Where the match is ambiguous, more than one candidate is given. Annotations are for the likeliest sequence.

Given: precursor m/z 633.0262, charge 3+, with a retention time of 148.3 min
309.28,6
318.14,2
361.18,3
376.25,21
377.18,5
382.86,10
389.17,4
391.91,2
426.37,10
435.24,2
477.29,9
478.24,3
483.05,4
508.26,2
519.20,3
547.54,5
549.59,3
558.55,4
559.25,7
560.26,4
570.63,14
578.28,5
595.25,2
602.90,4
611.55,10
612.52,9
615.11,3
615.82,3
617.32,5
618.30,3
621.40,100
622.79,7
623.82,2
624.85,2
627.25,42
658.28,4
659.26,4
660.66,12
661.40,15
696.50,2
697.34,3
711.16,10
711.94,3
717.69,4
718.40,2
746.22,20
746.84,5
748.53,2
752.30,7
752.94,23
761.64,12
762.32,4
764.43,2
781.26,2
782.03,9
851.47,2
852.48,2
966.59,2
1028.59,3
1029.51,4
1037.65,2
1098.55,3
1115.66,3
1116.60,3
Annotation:
m/z 376.25: y1
m/z 477.29: y2
m/z 578.28: y3
m/z 318.14: b3
m/z 389.17: b4
m/z 559.25: b6
m/z 658.28: b7
m/z 1028.59: b10
m/z 1115.66: b11
m/z 711.16: b14 2+
m/z 761.64: b15 2+
m/z 617.32: y4-H2O
m/z 764.43: y5-H2O
m/z 1098.55: b11-NH3
m/z 622.79: b12-H2O 2+
m/z 361.18: a4
m/z 660.66: b13 2+ or y10-H2O 2+
m/z 627.25: prec-H2O 3+
m/z 377.18: y1 iso1
m/z 478.24: y2 iso1
What it could be:
* LGFAGLVQEISFGTTK(+229.16) (secure)
Molecular formula: C85[13C]4H142N19[15N]O25
Theoretical neutral mass: 1896.0560 Da
Mass error: +0.4 ppm
Intensity explained: 33%
Source protein: T-complex protein 1 subunit epsilon (CCT5, P48643)
Protein positions: 353-368
Neutral mass: 1896.057 Da

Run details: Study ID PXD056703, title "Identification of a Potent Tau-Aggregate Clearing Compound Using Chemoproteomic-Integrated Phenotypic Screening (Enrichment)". The sample was sourced from Homo sapiens. Sample details: strain: SH-SY5Y; material: cell lysate; extract: streptavidin enrichment of probe-labelled proteins. Proteins were cut into peptides with trypsin. Fragmentation by CID; spectra measured on Orbitrap Fusion Lumos. Fragment tolerance: 0.5 m/z.